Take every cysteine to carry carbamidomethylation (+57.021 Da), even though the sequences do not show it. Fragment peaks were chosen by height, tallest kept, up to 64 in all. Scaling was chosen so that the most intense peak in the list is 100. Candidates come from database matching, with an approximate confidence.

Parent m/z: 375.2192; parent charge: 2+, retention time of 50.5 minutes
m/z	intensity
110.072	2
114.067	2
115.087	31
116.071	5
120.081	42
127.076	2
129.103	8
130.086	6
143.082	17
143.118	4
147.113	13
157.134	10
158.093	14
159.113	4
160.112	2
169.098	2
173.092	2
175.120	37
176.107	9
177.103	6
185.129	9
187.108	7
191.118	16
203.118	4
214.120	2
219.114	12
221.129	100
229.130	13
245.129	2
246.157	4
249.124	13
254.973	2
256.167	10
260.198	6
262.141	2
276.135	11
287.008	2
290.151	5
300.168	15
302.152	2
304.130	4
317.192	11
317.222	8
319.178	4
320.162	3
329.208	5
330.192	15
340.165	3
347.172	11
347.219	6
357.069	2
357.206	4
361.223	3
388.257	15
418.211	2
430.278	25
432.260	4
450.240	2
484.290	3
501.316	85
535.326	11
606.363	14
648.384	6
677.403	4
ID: TFAIAAR [99%]
Modified residues: none; Molecular formula: C34H56N10O9; Error: +0.9 ppm; Share of listed intensity explained: 67%; Cleavages seen: 6 of 6; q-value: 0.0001; Protein: Possible oxidoreductase (Rv1855c, P95159); Residues: 188-194; Organism: Mycobacterium tuberculosis; Precursor neutral mass: 748.424 Da; Order taken from the database: none
Fragment assignments: 221.129 -> a2, 501.316 -> y5, 120.081 -> Imm-F, 175.120 -> y1, 115.087 -> internal AA-28, 430.278 -> y4, 143.082 -> internal AA, 191.118 -> internal FA-28, 300.168 -> y3-17, 158.093 -> y1-17, 249.124 -> b2, 229.130 -> y2-17, 219.114 -> internal FA, 317.192 -> y3, 256.167 -> internal AIA, 157.134 -> internal AI-28, 185.129 -> internal AI, 648.384 -> y6, 246.157 -> y2, 484.290 -> y5-17, 320.162 -> b3, 302.152 -> b3-18

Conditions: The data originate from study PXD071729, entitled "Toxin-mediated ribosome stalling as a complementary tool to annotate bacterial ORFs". The sample material stems from Mycobacterium tuberculosis H37Rv. Proteolysis was carried out with trypsin. The instrument used was Orbitrap Eclipse.